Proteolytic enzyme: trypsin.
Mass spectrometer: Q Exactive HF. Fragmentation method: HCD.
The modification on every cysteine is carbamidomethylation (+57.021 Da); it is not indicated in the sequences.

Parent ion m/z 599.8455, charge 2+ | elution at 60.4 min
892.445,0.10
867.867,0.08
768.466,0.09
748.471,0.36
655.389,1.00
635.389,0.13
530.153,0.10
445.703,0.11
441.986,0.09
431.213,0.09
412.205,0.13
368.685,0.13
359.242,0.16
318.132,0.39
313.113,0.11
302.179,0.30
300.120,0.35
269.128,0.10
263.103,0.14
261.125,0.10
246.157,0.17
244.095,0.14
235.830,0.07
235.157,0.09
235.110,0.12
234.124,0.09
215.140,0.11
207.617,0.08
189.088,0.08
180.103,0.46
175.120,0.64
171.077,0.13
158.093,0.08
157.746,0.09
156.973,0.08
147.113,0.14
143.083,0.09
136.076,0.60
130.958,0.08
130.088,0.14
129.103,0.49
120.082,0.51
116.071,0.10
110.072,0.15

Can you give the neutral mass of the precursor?
1197.676 Da, the result of (m/z minus 1.00728) times 2.

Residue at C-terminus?
Arginine, i.e. R.

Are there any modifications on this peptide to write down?
No, nothing to report.

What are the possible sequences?
STELIPGNVLR
Confidence: 98%
Runners-up: none

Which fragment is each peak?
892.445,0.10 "?"
867.867,0.08 "?"
768.466,0.09 "y7"
748.471,0.36 "?"
655.389,1.00 "y6"
635.389,0.13 "?"
530.153,0.10 "?"
445.703,0.11 "?"
441.986,0.09 "?"
431.213,0.09 "b4"
412.205,0.13 "?"
368.685,0.13 "?"
359.242,0.16 "?"
318.132,0.39 "b3"
313.113,0.11 "?"
302.179,0.30 "?"
300.120,0.35 "b3-H2O"
269.128,0.10 "internal-PGN"
263.103,0.14 "?"
261.125,0.10 "?"
246.157,0.17 "?"
244.095,0.14 "?"
235.830,0.07 "?"
235.157,0.09 "?"
235.110,0.12 "?"
234.124,0.09 "?"
215.140,0.11 "?"
207.617,0.08 "?"
189.088,0.08 "b2"
180.103,0.46 "?"
175.120,0.64 "y1"
171.077,0.13 "b2-H2O"
158.093,0.08 "y1-NH3"
157.746,0.09 "?"
156.973,0.08 "?"
147.113,0.14 "?"
143.083,0.09 "?"
136.076,0.60 "?"
130.958,0.08 "?"
130.088,0.14 "?"
129.103,0.49 "?"
120.082,0.51 "?"
116.071,0.10 "?"
110.072,0.15 "?"

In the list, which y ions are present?
y1, y6 and y7.